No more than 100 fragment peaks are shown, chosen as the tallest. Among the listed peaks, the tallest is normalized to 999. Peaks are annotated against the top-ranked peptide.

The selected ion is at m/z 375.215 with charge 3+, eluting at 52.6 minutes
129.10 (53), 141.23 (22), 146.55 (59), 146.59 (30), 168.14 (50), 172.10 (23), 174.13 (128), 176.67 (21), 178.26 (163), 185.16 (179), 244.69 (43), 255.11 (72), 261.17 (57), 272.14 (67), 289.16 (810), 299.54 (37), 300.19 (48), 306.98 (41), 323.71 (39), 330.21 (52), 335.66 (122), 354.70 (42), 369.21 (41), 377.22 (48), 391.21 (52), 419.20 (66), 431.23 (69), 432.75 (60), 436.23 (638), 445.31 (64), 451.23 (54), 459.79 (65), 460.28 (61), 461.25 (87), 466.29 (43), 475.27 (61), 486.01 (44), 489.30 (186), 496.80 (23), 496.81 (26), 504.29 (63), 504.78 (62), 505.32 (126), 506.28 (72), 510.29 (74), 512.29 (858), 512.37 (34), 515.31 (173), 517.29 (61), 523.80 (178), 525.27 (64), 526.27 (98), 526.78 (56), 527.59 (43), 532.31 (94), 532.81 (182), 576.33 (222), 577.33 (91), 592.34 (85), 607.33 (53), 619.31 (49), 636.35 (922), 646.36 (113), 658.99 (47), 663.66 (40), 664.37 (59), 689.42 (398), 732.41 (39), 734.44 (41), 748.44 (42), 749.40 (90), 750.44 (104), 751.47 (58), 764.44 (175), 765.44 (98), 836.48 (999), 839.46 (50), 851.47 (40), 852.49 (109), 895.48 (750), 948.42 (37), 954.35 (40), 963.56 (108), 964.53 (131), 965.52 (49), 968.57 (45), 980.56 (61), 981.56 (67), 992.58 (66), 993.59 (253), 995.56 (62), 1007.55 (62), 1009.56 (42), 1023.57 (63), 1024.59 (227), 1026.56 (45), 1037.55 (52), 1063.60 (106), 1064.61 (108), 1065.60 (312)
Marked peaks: 377.22: y3 +MKV | 505.32: y4 +K | 852.49: y7 +FLS | 489.30: z4 | 576.33: z5 +S | 689.42: z6 +L | 836.48: z7 +F | 992.58: z8 +R | 496.80: z8++ | 272.14: b2 +DR | 419.20: b3 +F | 619.31: b5 +LS | 289.16: c2 +DR | 436.23: c3 +F | 636.35: c5 +LS | 764.44: c6 +K | 895.48: c7 +M | 1023.57: c8 +K | 512.29: c8++ | 993.59: z8+H | 255.11: b2-NH3 | 391.21: a3 | 369.21: p-H2O+++ | 475.27: int SKMK
Best hit: DRFLSKMKV (near certain)
Modifications: none; Intensity explained: 56%; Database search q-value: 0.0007; Protein's organism: Homo sapiens; Precursor neutral mass: 1122.623 Da

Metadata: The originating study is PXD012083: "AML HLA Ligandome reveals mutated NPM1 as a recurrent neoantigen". Material from Homo sapiens was analysed. The sample: clinical group: acute myeloid leukemia; extract: HLA-bound peptides (immunoprecipitation). Protease treatment was omitted before the peptides were measured. Fragmentation by EThcD.